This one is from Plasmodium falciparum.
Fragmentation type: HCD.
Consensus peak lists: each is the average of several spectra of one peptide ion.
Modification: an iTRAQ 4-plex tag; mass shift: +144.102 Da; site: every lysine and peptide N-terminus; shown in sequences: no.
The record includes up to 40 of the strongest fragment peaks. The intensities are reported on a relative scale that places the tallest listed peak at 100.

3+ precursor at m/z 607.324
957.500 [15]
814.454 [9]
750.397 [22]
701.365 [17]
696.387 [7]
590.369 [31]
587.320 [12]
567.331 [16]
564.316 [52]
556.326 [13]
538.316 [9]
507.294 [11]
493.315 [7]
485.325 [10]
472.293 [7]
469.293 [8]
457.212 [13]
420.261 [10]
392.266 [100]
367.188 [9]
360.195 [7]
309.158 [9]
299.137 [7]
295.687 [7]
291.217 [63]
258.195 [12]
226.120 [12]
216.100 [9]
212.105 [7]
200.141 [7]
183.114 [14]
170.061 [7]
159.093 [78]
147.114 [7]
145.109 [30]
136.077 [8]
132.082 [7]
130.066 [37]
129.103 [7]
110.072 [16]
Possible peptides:
1) LPNSWTNLWGDTK, 99%
Modifications: only the fixed ones
Molecular formula: C78[13C]6H126N20[15N]2O23
Theoretical neutral mass: 1818.9508 Da
Matched intensity: 61%
Bonds covered: 9 of 12
Species: Plasmodium falciparum
Residues whose order the peaks leave open: P2-N3, W5-N7
Fragment ions: whole tag = 145.109; immonium W = 159.093; internal-PN = 212.105; internal-TN = 216.100; b1+ = 258.195; y1+ = 291.217; internal-PNS = 299.137; y5-NH3++ = 367.188; y2+ = 392.266; b3+ = 469.293; y3+ = 507.294; b4-H2O+ = 538.316; b4+ = 556.326; y4+ = 564.316; y5+ = 750.397; b7+ = 957.500